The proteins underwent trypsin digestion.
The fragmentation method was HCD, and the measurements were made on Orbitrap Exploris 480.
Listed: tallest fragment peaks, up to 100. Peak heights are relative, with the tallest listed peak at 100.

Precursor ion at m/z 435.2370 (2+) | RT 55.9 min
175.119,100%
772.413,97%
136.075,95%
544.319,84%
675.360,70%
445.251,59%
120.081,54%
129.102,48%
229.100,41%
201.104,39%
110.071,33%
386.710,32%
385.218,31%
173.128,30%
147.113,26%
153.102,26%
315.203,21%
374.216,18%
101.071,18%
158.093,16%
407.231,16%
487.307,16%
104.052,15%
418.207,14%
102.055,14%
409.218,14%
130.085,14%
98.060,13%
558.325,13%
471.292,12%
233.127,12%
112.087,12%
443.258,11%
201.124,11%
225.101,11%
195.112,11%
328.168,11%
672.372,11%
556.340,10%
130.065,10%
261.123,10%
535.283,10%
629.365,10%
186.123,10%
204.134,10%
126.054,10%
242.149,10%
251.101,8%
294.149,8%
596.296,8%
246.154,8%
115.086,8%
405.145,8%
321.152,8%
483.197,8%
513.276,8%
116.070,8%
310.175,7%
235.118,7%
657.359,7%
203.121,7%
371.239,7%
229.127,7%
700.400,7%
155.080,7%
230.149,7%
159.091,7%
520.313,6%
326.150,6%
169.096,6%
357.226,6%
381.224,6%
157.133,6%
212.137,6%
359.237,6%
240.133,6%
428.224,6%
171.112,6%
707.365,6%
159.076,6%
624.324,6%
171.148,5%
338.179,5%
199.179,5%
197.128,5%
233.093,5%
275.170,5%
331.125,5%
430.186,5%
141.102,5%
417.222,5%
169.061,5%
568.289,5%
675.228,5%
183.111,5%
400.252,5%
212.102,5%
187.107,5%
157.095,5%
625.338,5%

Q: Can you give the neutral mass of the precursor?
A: By the relation M = (m/z − 1.00728) × 2, M is 868.459 Da.

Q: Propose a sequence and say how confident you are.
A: PPMVAGAAR
Estimated probability: 99%

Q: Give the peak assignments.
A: {"104.05": "imm M", "112.09": "imm R-NH3", "158.09": "y1-NH3", "175.12": "y1", "195.11": "b2", "229.13": "y2-NH3", "246.15": "y2", "326.15": "b3", "328.17": "PMV internal", "338.18": "y7++", "374.22": "y4", "386.71": "y8++", "428.22": "y5-NH3", "445.25": "y5", "544.32": "y6", "624.32": "b7", "675.36": "y7", "772.41": "y8"}

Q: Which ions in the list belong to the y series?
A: y1, y2, y4, y5, y6, y7 and y8.

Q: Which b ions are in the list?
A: b2, b3 and b7.

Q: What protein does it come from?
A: Chaperone protein HscA homolog (hscA, Q1LPL1), residues 464 to 472.

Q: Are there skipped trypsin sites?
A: No, none.